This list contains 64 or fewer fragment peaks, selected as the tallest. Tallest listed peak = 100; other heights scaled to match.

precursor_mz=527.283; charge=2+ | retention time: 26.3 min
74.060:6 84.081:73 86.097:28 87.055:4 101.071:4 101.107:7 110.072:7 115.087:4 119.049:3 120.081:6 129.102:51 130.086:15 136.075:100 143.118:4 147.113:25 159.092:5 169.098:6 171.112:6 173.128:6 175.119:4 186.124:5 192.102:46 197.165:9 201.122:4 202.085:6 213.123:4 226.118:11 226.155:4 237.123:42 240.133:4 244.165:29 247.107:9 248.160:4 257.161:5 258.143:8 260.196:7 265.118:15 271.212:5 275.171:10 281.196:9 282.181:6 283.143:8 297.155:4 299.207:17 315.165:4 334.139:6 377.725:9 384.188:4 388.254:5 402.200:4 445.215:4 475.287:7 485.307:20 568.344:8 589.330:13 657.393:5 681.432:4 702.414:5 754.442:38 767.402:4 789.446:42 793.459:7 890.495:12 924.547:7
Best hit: YTSLNSIQK [70%] / YTSLNSLQK [25%]
The sequence fits with Ile and with Leu.
Peak labels, assuming the first: immonium T 74.060 | immonium K-NH3 84.081 | immonium L/I 86.097 | immonium N 87.055 | immonium Q 101.071 | immonium K 101.107 | y1-H2O 129.102 | y1-NH3 130.086 | immonium Y 136.075 | y1 147.113 | SL-CO internal 173.128 | SL internal 201.122 | a2 237.123 | b2-H2O 247.107 | y2-H2O 257.161 | y2-NH3 258.143 | b2 265.118 | y2 275.171 | SLN-H2O internal 297.155 | SLN internal 315.165 | b3-H2O 334.139 | y3 388.254 | SLNS internal 402.200 | y4 475.287 | y5 589.330 | y6 702.414 | y7 789.446 | y8 890.495
Further peaks fit a co-eluting peptide: KGLPTAPQLK, 2+, precursor 526.83. Ions: b2 186.124 | y2 260.196 | b3 299.207 | y4 485.307 | b6 568.344 | y6 657.393 | y7 754.442 | b8 793.459 | y9 924.547

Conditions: The origin of the sample is Maribacter sp. MAR_2009_72. Experimental condition: strain: MAR_2009_72 (DSM 29384); material: cells; medium: HaHa_100V with 0.3 g/L casamino acids; treatment: galactose; dose: 2 g/L; time: harvest at OD600 0.25. Digest: trypsin. The measurements used Q Exactive HF as the mass spectrometer and HCD for fragmentation.